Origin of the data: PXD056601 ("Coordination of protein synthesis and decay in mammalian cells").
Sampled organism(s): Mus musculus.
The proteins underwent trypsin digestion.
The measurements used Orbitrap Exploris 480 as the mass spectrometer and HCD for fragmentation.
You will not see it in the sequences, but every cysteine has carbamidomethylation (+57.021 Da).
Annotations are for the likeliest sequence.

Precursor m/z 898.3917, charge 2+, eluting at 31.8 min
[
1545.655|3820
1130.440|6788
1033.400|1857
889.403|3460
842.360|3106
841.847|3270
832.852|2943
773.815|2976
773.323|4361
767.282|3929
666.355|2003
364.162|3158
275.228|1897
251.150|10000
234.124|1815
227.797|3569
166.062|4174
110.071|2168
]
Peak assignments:
- 364.16: y3 +CGK
- 767.28: y6 +CNE
- 1033.40: y8 +HE
- 1130.44: y9 +P
- 1545.66: y13
- 773.32: y13²⁺
- 841.85: y14²⁺ +H
- 251.15: b2 +IH
- 666.36: b6
- 832.85: y14-H2O²⁺
- 889.40: parent-H2O²⁺
- 110.07: immonium H
Call: IHTGEKPHECNECGK
Confidence in the match: very likely
Modifications: only the fixed ones
Molecular formula: C72H114N24O26S2
Calculated monoisotopic mass: 1794.7778 Da
Error: -5.0 ppm
Explained intensity: 73%
Bonds covered: 6 of 14
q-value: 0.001
Taxon: Mus musculus
Stretches of unproven order: T3-K6, H8-E9, C10-E12, C13-K15